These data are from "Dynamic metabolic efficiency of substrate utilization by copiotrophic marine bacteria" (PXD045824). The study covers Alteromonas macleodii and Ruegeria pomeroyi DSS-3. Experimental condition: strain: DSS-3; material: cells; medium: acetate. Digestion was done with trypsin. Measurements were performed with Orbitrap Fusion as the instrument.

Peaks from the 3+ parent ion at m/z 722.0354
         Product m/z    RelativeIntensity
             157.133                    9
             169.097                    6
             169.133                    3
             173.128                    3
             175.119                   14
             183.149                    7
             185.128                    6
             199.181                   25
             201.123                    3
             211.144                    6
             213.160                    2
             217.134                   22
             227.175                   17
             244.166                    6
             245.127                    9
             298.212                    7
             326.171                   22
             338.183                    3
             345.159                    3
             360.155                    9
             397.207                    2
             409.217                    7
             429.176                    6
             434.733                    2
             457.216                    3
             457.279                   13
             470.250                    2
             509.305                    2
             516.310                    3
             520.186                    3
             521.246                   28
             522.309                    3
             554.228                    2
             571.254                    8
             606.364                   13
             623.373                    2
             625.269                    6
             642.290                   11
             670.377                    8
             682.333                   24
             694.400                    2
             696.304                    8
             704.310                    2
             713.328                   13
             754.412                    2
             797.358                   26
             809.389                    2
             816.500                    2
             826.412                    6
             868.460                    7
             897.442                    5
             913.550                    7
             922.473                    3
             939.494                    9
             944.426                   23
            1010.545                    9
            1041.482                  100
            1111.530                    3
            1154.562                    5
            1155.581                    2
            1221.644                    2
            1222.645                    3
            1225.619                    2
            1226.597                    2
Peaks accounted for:
- y1, 175.119
- y2, 338.183
- y3, 409.217
- y4, 522.309
- y5, 682.333
- y6, 797.358
- y7, 944.426
- y8, 1041.482
- y8²⁺, 521.246
- y9, 1154.562
- y10, 1225.619
- b2, 227.175
- b3, 298.212
- b6, 623.373
- b7, 754.412
- b8, 868.460
- b9, 939.494
- b10, 1010.545
- b9-NH3, 922.473
- a2, 199.181
- internal IA-CO, 157.133
- internal AP, 169.097
- internal PL-CO, 183.149
- internal IA, 185.128
- internal PL, 211.144
- internal PF-CO, 217.134
- internal PF, 245.127
- internal PLD, 326.171
- internal C[+57.0215]LA, 345.159
- internal LDM, 360.155
- internal APLD, 397.207
- internal PFDC[+57.0215], 520.186
- internal PLDMN, 571.254
- internal PLDMNA, 642.290
- internal PFDC[+57.0215]LA, 704.310
Assignment: LIAPLDMNAAIPFDC[+57.0215]LAYR, 99%
Share of listed intensity explained: 77%
Cleavages seen: 15 of 18
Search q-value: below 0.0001
Protein: Protocatechuate 3,4-dioxygenase beta subunit (pcaH, F7IWM1)
Taxon: Ruegeria pomeroyi
Measured neutral mass: 2163.084 Da
Order not shown by the fragments: P4-D6